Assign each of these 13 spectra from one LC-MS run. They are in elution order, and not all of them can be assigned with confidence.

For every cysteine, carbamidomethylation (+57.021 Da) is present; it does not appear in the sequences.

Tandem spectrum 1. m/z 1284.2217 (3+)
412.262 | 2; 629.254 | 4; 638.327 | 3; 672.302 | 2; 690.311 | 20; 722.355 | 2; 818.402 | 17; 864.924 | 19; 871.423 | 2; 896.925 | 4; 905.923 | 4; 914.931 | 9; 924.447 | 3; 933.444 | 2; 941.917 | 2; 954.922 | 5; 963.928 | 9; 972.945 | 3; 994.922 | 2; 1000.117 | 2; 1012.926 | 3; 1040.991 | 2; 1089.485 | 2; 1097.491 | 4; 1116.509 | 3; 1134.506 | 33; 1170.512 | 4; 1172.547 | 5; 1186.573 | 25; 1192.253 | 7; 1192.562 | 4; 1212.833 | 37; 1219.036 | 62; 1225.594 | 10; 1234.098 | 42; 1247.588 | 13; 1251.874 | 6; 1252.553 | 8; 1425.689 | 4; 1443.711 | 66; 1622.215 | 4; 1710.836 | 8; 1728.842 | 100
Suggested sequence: KTS[+79.9663]IKS[+79.9663]HMSGS[+79.9663]PGPGGSNTAPSTPVIGGSDKPGMEEK (0.20) / KTS[+79.9663]IKSHMS[+79.9663]GS[+79.9663]PGPGGSNTAPSTPVIGGSDKPGMEEK (0.15) / KT[+79.9663]SIKS[+79.9663]HMSGS[+79.9663]PGPGGSNTAPSTPVIGGSDKPGMEEK (0.15) / KT[+79.9663]SIKSHMS[+79.9663]GS[+79.9663]PGPGGSNTAPSTPVIGGSDKPGMEEK (0.15) / other (0.35)
The site of the modification is ambiguous.
Peaks accounted for, assuming the first: b5 638.327, y6-H2O 672.302, y6 690.311, y14²⁺ 722.355, y7 818.402, y17²⁺ 864.924, y11 1134.506, y26²⁺ 1234.098, y12 1247.588, y14-H2O 1425.689, y14 1443.711, y33-H3PO4²⁺ 1622.215, y17-H2O 1710.836, y17 1728.842

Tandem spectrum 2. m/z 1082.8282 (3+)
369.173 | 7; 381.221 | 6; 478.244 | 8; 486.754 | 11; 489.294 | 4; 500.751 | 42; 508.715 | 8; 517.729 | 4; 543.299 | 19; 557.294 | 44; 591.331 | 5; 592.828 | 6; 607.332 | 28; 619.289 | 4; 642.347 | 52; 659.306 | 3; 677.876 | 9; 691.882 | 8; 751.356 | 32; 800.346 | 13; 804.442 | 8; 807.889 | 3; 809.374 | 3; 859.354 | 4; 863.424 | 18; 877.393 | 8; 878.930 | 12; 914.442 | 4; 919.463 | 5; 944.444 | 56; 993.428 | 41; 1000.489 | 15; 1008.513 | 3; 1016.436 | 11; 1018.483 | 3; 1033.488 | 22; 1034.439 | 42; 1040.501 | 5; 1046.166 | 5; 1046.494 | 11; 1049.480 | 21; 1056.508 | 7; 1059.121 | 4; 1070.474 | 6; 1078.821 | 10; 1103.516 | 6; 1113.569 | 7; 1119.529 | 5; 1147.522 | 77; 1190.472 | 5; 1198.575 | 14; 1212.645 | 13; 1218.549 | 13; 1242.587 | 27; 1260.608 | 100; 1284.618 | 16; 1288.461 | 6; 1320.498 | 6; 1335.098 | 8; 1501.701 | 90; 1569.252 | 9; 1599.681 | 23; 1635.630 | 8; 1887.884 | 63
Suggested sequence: NKDSGSDTASAIIPSTTPSVDS[+79.9663]DDESVVKDK selected as M+1 (0.85) / other (0.15)
Mods: phosphorylation on S22
Matched intensity: 58%
Peaks accounted for: y4 489.294, b11-H2O²⁺ 508.715, b11²⁺ 517.729, y12-H3PO4²⁺ 659.306, y14-H3PO4²⁺ 751.356, y14²⁺ 800.346, y7 804.442, b9-NH3 859.354, b18-H2O²⁺ 863.424, y8 919.463, y18-H3PO4²⁺ 944.444, y18²⁺ 993.428, b11-H2O 1016.436, b11 1034.439, y10-H3PO4 1103.516, a12 1119.529, b12 1147.522, y11-H3PO4 1218.549, b13-H2O 1242.587, b13 1260.608, y14-H3PO4 1501.701, y14 1599.681, y18-H3PO4 1887.884

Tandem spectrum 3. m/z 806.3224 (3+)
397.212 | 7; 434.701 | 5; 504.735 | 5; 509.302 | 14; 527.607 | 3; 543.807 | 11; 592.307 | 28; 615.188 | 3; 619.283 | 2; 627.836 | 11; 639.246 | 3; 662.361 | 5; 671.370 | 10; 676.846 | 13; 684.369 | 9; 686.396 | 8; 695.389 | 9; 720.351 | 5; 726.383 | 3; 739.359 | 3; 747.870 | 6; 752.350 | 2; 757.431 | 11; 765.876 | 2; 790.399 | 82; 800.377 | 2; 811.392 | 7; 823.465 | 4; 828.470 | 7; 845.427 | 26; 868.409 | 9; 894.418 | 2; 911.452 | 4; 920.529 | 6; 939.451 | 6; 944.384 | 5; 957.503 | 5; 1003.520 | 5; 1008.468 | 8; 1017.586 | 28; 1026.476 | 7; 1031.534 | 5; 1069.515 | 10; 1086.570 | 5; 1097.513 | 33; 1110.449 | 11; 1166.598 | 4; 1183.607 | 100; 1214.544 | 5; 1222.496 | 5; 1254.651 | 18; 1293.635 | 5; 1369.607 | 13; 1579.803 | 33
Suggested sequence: REPGGWGAGASAPVEDDS[+79.9663]DAETY (0.50) / REPGGWGAGASAPVEDDSDAET[+79.9663]Y (0.30) / REPGGWGAGASAPVEDDSDAETY[+79.9663] (0.10)
The site of the modification is ambiguous.
Peaks accounted for, assuming the first: b9²⁺ 434.701, b11-H2O²⁺ 504.735, b8 811.392, b9 868.409, a10 911.452, b10 939.451, b11-H2O 1008.468, b11 1026.476, a12 1069.515, b12 1097.513, b14 1293.635

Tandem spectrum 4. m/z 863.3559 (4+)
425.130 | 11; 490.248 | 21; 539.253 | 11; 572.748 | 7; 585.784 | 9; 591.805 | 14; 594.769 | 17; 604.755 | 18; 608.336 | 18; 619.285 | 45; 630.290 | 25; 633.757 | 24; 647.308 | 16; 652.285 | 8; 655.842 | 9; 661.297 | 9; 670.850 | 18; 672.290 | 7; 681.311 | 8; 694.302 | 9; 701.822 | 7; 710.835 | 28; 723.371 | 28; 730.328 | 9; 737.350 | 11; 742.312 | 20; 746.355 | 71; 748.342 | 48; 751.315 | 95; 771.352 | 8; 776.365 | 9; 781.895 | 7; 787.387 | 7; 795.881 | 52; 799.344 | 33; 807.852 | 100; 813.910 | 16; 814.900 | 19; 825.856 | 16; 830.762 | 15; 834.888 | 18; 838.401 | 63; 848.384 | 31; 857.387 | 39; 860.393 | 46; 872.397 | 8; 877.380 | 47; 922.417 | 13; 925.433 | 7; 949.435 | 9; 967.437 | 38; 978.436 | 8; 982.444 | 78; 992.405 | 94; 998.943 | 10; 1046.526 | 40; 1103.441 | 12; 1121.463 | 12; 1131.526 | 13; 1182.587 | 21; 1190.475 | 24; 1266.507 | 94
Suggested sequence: SKEGHSLEM[+15.9949]ENENLVENGADS[+79.9663]DEDDNSFLK selected as M+2 (0.50) / SKEGHSLEM[+15.9949]ENENLVEN[+0.9840]GADS[+79.9663]DEDDNSFLK selected as M+1 (0.40)
Either deamidation, or the instrument picked a heavier isotope.
Peaks accounted for, assuming the first: b5 539.253, b10²⁺ 572.748, y5 608.336, y11-H3PO4²⁺ 633.757, b12²⁺ 694.302, y6 723.371, b13-H2O²⁺ 742.312, b13²⁺ 751.315, b14-NH3²⁺ 799.344, b14²⁺ 807.852, y7 838.401, b15-H2O²⁺ 848.384, b15²⁺ 857.387, y8-H2O 949.435, y8 967.437, y18-H3PO4²⁺ 982.444, b18-NH3²⁺ 998.943, y11-H3PO4 1266.507

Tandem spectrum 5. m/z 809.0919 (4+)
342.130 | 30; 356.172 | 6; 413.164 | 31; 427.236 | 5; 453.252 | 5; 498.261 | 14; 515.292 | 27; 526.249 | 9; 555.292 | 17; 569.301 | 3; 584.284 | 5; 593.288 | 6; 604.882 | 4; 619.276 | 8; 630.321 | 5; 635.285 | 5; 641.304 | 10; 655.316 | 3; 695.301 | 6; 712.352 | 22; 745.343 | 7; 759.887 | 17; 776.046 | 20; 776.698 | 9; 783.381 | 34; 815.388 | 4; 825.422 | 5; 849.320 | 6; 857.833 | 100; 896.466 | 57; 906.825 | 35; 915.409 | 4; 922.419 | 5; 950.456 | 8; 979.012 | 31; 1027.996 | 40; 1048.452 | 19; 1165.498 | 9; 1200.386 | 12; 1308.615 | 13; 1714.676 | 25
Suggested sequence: APGVQMQAIPEDAIPEES[+79.9663]GDEDEDDPDKR (0.90)
Mods: phosphorylation on S18
Matched intensity: 64%
Peaks accounted for: int(PED) 342.130, int(PEDA) 413.164, b5 453.252, y4-NH3 498.261, y4 515.292, int(PEDAI) 526.249, b6 584.284, y15³⁺ 604.882, y5 630.321, int(PGVQMQ) 641.304, b7 712.352, y6 745.343, b8 783.381, y15-H3PO4²⁺ 857.833, b9 896.466, y15²⁺ 906.825, b13 1308.615, y15-H3PO4 1714.676

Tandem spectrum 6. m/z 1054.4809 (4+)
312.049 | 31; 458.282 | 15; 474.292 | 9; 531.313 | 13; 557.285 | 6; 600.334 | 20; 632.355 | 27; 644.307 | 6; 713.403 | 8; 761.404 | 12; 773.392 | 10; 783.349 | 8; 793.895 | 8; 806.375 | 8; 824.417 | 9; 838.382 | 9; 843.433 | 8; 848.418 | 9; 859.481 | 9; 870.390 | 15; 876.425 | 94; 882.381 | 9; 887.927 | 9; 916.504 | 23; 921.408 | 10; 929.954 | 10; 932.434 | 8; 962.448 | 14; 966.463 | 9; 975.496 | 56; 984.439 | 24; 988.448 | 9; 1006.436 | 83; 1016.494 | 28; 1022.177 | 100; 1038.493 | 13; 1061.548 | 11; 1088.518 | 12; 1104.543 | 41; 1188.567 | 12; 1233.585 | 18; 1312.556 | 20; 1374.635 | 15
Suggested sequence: FRVQGEAVGNIQENTQT[+79.9663]PTVQEESEEEEVDETGVEVK selected as M+1 (0.30) / FRVQGEAVGNIQENTQTPTVQEES[+79.9663]EEEEVDETGVEVK selected as M+1 (0.15) / FRVQGEAVGNIQENT[+79.9663]QTPTVQEESEEEEVDETGVEVK selected as M+1 (0.05) / FRVQGEAVGNIQENTQTPT[+79.9663]VQEESEEEEVDETGVEVK selected as M+1 (0.05) / other (0.45)
The site of the modification is ambiguous.
Peaks accounted for, assuming the first: y4 474.292, b4 531.313, y6 632.355, y7 761.404, y8 876.425, y9 975.496, y10 1104.543, y11 1233.585

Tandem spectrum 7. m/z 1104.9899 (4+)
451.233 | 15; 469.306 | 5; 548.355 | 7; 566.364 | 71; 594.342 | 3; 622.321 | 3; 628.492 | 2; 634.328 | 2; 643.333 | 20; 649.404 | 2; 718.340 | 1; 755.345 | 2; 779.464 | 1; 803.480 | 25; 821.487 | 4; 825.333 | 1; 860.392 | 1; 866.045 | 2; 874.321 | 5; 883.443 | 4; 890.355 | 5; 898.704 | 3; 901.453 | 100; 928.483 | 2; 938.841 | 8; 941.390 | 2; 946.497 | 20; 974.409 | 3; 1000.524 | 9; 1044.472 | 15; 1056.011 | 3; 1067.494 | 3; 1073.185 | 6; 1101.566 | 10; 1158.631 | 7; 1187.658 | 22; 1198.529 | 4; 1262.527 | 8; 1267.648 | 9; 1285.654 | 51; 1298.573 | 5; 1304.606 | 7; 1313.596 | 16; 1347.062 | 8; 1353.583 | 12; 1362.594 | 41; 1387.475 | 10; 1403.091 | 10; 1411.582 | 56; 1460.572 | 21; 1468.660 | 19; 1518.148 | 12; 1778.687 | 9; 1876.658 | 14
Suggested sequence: VLPSISLS[+79.9663]PGPQPPKS[+79.9663]PGPHS[+79.9663]EEEDEAEPSTVPGT[+79.9663]PPPKK (0.40) / VLPS[+79.9663]ISLSPGPQPPKS[+79.9663]PGPHS[+79.9663]EEEDEAEPSTVPGT[+79.9663]PPPKK (0.15) / VLPSIS[+79.9663]LSPGPQPPKS[+79.9663]PGPHS[+79.9663]EEEDEAEPSTVPGT[+79.9663]PPPKK (0.15) / VLPS[+79.9663]ISLS[+79.9663]PGPQPPKS[+79.9663]PGPHSEEEDEAEPSTVPGT[+79.9663]PPPKK (0.05) / other (0.25)
The site of the modification is ambiguous.
Peaks accounted for, assuming the first: y8²⁺ 451.233, y4 469.306, y5 566.364, y12-H3PO4²⁺ 594.342, y12-H2O²⁺ 634.328, y12²⁺ 643.333, y6-H3PO4 649.404, b8-H3PO4 779.464, y8-H3PO4 803.480, y8-H2O 883.443, y8 901.453, y9 1000.524, b20²⁺ 1067.494, y10 1101.566, b12-H3PO4 1158.631, y12-H3PO4 1187.658, y12-H2O 1267.648, y12 1285.654

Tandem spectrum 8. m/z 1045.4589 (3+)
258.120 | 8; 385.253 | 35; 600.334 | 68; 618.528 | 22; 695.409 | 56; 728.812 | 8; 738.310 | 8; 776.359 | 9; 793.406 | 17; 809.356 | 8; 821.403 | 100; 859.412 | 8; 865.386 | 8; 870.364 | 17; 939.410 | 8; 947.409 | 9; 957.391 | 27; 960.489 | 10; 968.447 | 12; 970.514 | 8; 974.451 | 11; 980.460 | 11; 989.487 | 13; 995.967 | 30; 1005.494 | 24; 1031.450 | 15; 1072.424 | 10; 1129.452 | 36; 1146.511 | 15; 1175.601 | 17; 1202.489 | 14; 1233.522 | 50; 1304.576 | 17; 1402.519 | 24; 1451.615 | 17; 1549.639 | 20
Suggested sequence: KYSDVEVPASVTGYSFASDGDSGTCS[+79.9663]PLR selected as M+2 (0.80) / KYSDVEVPASVTGYSFASDGDSGT[+79.9663]CSPLR selected as M+2 (0.05)
The site of the modification is ambiguous.
Peaks accounted for, assuming the first: y3 385.253, b7 821.403, y8-H3PO4 859.412, y7 870.364, y8 957.391, y9-H3PO4 974.451, b9 989.487, y10-H3PO4 1031.450, y9 1072.424, y10 1129.452, y11-H3PO4 1146.511, b11 1175.601, y12-H3PO4 1233.522, y13-H3PO4 1304.576, y13 1402.519, y14-H3PO4 1451.615

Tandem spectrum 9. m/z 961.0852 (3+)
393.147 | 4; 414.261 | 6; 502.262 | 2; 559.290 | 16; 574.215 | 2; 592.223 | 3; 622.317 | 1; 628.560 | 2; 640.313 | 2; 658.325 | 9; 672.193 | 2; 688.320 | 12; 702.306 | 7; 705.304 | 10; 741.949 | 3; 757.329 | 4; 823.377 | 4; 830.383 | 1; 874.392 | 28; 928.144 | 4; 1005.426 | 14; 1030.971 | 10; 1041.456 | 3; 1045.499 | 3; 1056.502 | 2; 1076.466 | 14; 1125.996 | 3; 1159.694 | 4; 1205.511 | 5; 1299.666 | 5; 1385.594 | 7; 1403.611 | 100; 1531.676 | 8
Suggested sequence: EES[+79.9663]TYLPLTSM[+15.9949]QPTEAMGEEPSRAE selected as M+2 (0.60) / EEST[+79.9663]YLPLTSM[+15.9949]QPTEAMGEEPSRAE selected as M+2 (0.20) / other (0.20)
The site of the modification is ambiguous.
Peaks accounted for, assuming the first: y5 559.290, b5-H3PO4 592.223, b5-H2O 672.193, y6 688.320, y13²⁺ 702.306, b6-H3PO4 705.304, y14-H2O²⁺ 757.329, y8 874.392, y9 1005.426, y10 1076.466, y11 1205.511, y13-H2O 1385.594, y13 1403.611, y14 1531.676

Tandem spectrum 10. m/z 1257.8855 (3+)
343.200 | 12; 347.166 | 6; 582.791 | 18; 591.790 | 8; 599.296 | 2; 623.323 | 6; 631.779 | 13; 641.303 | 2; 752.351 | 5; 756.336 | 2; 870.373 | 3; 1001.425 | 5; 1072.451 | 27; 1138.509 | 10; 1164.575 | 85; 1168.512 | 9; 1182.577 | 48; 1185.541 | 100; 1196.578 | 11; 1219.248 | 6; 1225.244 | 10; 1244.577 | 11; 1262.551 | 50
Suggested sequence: HNLFEDNMALPSES[+79.9663]VSSLTDLKPPTGSNQAS[+79.9663]PAR selected as M+1 (0.10) / HNLFEDNMALPS[+79.9663]ESVSSLTDLKPPTGSNQAS[+79.9663]PAR selected as M+1 (0.10) / HNLFEDNMALPSESVS[+79.9663]SLTDLKPPTGSNQAS[+79.9663]PAR selected as M+1 (0.10) / HNLFEDNMALPSESVSS[+79.9663]LTDLKPPTGSNQAS[+79.9663]PAR selected as M+1 (0.10) / other (0.60)
The site of the modification is ambiguous.
Peaks accounted for, assuming the first: y12-H3PO4²⁺ 582.791, y12²⁺ 631.779, b5 641.303, b6 756.336, b7 870.373, b9 1072.451, y12-H3PO4 1164.575, b10-NH3 1168.512, b10 1185.541, y24-H3PO4²⁺ 1244.577, y12 1262.551

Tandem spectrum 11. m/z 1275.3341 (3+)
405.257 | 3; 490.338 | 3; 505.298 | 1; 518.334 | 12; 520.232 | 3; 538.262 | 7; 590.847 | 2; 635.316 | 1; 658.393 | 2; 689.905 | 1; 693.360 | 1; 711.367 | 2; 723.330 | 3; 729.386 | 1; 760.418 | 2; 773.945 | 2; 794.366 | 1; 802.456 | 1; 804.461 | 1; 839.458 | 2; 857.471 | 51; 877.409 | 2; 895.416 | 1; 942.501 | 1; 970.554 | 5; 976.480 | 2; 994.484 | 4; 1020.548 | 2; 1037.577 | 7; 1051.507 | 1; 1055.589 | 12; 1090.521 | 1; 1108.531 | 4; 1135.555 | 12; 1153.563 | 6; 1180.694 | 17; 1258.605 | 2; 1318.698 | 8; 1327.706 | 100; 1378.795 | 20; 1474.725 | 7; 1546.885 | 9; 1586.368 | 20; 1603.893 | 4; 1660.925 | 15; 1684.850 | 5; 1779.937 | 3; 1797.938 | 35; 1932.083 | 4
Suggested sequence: T[+79.9663]SFLHLLHQNSFATGLTATVGVDFRVKTLLVDNK selected as M+1 (0.15) / TS[+79.9663]FLHLLHQNSFATGLTATVGVDFRVKTLLVDNK selected as M+1 (0.10) / TSFLHLLHQNSFATGLTAT[+79.9663]VGVDFRVKTLLVDNK selected as M+1 (0.10) / TSFLHLLHQNS[+79.9663]FATGLTATVGVDFRVKTLLVDNK selected as M+1 (0.10) / other (0.55)
The site of the modification is ambiguous.
Peaks accounted for, assuming the first: y11-NH3²⁺ 658.393, y13²⁺ 773.945, y7 802.456, y13 1546.885, y14 1603.893

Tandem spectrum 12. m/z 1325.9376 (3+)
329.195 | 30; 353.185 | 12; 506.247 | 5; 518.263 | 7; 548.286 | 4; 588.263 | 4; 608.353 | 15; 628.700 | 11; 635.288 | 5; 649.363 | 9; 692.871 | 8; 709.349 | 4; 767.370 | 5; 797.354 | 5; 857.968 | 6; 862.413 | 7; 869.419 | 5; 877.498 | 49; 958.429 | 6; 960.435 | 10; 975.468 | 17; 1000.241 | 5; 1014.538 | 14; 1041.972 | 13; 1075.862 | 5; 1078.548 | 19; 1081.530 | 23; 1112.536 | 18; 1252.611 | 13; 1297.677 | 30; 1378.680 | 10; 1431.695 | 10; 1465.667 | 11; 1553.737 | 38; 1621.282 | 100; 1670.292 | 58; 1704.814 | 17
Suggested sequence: LNLS[+79.9663]PSQYINEEN[+0.9840]LPVYPDEINSSDSINIETEEK selected as M+1 (0.15) / LN[+0.9840]LS[+79.9663]PSQYINEENLPVYPDEINSSDSINIETEEK selected as M+1 (0.10) / LNLSPSQY[+79.9663]INEENLPVYPDEINSSDSINIETEEK selected as M+2 (0.10) / LNLS[+79.9663]PSQYIN[+0.9840]EENLPVYPDEINSSDSINIETEEK selected as M+1 (0.10) / other (0.55)
Peaks accounted for, assuming the first: y4 506.247, y5 635.288, y7 862.413, y17²⁺ 960.435, y18²⁺ 1041.972, y13 1465.667

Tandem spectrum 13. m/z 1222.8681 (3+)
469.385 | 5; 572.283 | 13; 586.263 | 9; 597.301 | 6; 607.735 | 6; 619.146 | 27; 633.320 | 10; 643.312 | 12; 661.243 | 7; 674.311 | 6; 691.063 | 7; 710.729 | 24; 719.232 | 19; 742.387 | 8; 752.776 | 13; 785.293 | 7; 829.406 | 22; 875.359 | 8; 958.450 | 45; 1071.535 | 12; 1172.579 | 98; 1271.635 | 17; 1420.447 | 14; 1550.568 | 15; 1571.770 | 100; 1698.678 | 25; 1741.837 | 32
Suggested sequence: HDSEQDNS[+79.9663]DNNTIFVQGLGENVTIESVADYFK selected as M+1 (0.40) / HDS[+79.9663]EQDNSDNNTIFVQGLGENVTIESVADYFK selected as M+1 (0.35) / HDSEQDNSDNNT[+79.9663]IFVQGLGENVTIESVADYFK selected as M+1 (0.10) / other (0.15)
The site of the modification is ambiguous.
Peaks accounted for, assuming the first: y4 572.283, y5 643.312, b12-NH3²⁺ 710.729, b12²⁺ 719.232, y6 742.387, y7 829.406, y8 958.450, y9 1071.535, y10 1172.579, y11 1271.635, b12-NH3 1420.447, b13 1550.568, y14 1571.770, b15-H3PO4 1698.678, y16 1741.837

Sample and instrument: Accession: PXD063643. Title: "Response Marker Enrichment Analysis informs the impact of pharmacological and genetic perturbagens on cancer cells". The sample comes from Homo sapiens. Sample conditions: strain: P31/FUJ; material: acute myeloid leukaemia cell line cells; health: acute myeloid leukaemia; treatment: cytarabine; dose: 2 µM; time: 24 h; extract: phosphopeptide enrichment (TiO2). Digestion of the proteins employed trypsin. Instrument | Q Exactive.